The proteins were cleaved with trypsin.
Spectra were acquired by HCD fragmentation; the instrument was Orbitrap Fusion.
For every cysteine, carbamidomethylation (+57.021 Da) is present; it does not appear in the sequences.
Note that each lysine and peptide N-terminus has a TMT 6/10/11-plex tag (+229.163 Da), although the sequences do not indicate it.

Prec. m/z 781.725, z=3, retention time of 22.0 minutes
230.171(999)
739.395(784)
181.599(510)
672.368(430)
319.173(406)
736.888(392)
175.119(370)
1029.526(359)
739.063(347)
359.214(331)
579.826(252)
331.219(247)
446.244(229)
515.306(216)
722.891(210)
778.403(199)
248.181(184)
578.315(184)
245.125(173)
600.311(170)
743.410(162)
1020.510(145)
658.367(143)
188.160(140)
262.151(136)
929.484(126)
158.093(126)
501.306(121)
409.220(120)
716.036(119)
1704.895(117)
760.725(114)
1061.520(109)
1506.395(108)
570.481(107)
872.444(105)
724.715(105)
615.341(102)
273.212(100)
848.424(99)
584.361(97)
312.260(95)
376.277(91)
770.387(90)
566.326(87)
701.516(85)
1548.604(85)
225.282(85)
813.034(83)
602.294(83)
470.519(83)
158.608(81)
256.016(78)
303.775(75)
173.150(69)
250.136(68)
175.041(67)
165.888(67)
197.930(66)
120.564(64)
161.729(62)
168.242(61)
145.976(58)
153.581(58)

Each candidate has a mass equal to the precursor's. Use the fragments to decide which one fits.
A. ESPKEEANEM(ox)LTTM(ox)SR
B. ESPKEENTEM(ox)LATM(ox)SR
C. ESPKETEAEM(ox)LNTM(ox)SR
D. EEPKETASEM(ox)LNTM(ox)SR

Candidate A, ESPKEEANEM(ox)LTTM(ox)SR. Matches (b and y ions) = 9 for A, 6 for B, 5 for C and 3 for D.

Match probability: 99%
Assignments: {"y1": 175.119, "y2": 262.151, "b1": 359.214, "b2": 446.244, "b5++": 515.306, "b6++": 579.826, "b7++": 615.341, "b8++": 672.368, "b9++": 736.888, "y1-NH3": 158.093, "y2-NH3": 245.125, "a1": 331.219, "internal-PKE": 584.361, "intact tag": 230.171}